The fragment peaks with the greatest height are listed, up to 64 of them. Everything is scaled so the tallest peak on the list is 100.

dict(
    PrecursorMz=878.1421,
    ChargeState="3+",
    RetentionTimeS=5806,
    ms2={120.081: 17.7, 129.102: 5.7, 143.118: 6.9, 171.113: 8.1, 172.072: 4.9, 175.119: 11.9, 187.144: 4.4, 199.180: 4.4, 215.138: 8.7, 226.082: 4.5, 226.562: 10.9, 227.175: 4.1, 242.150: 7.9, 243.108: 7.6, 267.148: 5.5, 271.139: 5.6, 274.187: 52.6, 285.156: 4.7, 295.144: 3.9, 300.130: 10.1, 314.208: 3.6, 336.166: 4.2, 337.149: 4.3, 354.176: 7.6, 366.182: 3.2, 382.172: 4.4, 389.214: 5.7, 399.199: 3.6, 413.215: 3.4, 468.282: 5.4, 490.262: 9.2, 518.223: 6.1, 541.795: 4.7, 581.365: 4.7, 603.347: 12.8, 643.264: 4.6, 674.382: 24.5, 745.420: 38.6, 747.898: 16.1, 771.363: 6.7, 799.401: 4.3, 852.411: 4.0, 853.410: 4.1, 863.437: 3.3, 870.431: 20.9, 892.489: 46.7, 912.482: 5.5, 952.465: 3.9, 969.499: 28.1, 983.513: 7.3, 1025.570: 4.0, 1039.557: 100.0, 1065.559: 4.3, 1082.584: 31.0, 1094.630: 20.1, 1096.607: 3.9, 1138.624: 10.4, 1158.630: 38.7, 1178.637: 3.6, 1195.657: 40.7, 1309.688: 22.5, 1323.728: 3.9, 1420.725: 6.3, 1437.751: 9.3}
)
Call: VANENDKVVLIQNGVFFAALTDVR
Confidence: 98%
Mods: none
Mass error: +0.9 ppm
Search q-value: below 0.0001
From protein: Sulfur relay protein TusB/DsrH (Ferpe_0827, H9UBQ0)
Protein positions: 21-44
Organism: Fervidobacterium pennivorans
Observed mass: 2631.404 Da
Termini: one end was not made by the enzyme
Peaks accounted for: 1039.557 -> y9 | 274.187 -> y2 | 892.489 -> y8 | 1195.657 -> b11 | 745.420 -> y7 | 1082.584 -> b10 | 969.499 -> b9 | 674.382 -> y6 | 1309.688 -> y12 | 870.431 -> b8 | 120.081 -> imm. F | 747.898 -> b14++ | 603.347 -> y5 | 175.119 -> y1 | 1138.624 -> y10 | 300.130 -> internal QNG | 490.262 -> y4 | 215.138 -> internal LT | 171.113 -> b2 | 242.150 -> internal IQ | 243.108 -> internal QN | 143.118 -> a2 | 771.363 -> b7 | 389.214 -> y3 | 271.139 -> internal NGV | 267.148 -> b3-H2O | 172.072 -> internal NG | 285.156 -> b3 | 541.795 -> b10++ | 643.264 -> b6 | 199.180 -> internal LI-CO | 187.144 -> internal LT-CO | 1065.559 -> b10-NH3 | 227.175 -> internal LI | 853.410 -> b8-NH3 | 1323.728 -> b12 | 952.465 -> b9-NH3 | 295.144 -> internal FF | 1178.637 -> b11-NH3 | 399.199 -> internal QNGV | 413.215 -> internal IQNG | 366.182 -> internal FFA

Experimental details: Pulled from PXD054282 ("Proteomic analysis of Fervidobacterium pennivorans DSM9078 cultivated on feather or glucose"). Material from Fervidobacterium pennivorans DSM 9078 was analysed. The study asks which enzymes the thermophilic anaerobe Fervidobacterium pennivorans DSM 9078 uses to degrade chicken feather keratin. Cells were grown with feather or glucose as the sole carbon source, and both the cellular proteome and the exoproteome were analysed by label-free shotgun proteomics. Experimental condition: strain: DSM 9078; genome: CP003260. Proteins were proteolysed with trypsin. Spectra from Orbitrap Exploris 480.